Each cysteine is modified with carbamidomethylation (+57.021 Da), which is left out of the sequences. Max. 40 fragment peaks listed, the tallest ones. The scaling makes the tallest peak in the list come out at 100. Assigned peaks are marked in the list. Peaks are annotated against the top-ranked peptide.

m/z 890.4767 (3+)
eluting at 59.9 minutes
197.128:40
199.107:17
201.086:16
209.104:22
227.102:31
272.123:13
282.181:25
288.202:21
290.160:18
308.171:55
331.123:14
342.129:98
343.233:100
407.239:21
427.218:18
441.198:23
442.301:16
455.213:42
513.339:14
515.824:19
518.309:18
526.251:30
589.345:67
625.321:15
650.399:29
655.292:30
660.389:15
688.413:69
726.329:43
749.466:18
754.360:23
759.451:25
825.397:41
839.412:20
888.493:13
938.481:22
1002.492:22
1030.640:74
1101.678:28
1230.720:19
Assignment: no peptide assigned
Precursor neutral mass: 2668.408 Da

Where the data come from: Proteolysis was carried out with trypsin. Ion dissociation was performed by HCD.